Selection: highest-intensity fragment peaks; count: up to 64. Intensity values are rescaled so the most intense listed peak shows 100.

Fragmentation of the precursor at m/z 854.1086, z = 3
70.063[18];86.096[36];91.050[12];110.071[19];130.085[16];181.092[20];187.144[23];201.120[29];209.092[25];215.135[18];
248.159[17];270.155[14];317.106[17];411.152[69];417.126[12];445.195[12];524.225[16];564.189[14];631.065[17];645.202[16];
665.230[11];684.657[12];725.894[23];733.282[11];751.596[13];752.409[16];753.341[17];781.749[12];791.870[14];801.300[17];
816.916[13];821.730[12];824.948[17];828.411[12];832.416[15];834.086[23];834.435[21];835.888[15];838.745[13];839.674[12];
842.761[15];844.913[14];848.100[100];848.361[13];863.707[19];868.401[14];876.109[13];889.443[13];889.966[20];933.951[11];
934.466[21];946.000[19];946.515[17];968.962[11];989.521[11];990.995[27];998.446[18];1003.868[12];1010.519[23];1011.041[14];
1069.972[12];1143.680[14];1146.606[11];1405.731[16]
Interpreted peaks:
248.159 y2 +TK
824.948 y14²⁺
946.000 y16²⁺ +LE
1010.519 y17²⁺ +E
130.085 y1-NH3
752.409 y13-NH3²⁺
209.092 b2-NH3
411.152 b4-NH3
524.225 b5-NH3
753.341 b13-H2O²⁺
848.100 precursor-H2O³⁺
445.195 int(SDLE)
70.063 immonium P
86.096 immonium L/I
110.071 immonium H
Assignment: QPSDLELEQAFHQGK(carb)YIATITK [very low] or QPSDLELEQAFHQGKYIATITK(carb) [very low]
Too few site-determining ions to place the modification firmly.

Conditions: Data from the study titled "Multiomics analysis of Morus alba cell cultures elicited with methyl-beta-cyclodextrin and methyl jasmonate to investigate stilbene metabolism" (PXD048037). The sample was taken from Morus alba. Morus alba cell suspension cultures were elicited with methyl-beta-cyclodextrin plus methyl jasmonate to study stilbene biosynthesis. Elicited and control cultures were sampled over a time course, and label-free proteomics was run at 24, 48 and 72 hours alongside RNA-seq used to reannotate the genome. Conditions of this sample: material: suspension culture cells; extract: total protein, phenol extraction, tryptic digest. Digestion was done with trypsin. MS2 spectra: CID, acquired on 6550 iFunnel Q-TOF LC/MS.